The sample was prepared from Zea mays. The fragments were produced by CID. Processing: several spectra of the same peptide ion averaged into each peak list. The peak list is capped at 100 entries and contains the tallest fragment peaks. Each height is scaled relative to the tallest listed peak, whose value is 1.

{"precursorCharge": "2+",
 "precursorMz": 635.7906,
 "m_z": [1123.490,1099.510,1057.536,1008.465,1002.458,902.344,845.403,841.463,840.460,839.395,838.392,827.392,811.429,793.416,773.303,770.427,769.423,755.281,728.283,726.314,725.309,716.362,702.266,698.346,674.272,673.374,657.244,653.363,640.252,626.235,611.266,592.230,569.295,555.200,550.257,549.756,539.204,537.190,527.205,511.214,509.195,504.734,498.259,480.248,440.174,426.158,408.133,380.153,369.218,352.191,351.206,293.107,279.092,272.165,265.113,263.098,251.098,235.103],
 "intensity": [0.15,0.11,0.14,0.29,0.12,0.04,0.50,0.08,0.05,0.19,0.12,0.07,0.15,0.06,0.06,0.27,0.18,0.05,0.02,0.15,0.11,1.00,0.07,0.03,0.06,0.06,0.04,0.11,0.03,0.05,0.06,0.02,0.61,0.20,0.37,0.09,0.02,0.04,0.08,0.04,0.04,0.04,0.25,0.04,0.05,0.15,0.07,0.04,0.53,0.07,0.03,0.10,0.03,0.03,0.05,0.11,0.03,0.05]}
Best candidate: FDYEFAEPPR [very strong]
Mods: none | Species: Zea mays | Residues whose order the peaks leave open: P9-R10
Peak labels: {"235.103": "a2", "251.098": "int DY-CO", "263.098": "b2", "265.113": "int YE-CO", "272.165": "y2", "279.092": "int DY", "293.107": "int YE", "351.206": "y3-H2O", "352.191": "y3-NH3", "369.218": "y3", "408.133": "int DYE", "426.158": "b3", "440.174": "int YEF", "480.248": "y4-H2O", "498.259": "y4", "504.734": "y8++", "511.214": "int YEFA", "527.205": "a4", "537.190": "b4-H2O", "555.200": "b4", "569.295": "y5", "674.272": "a5", "698.346": "y6-H2O", "702.266": "b5", "716.362": "y6", "773.303": "b6", "827.392": "y7-H2O", "845.403": "y7", "902.344": "b7", "1008.465": "y8", "1123.490": "y9"}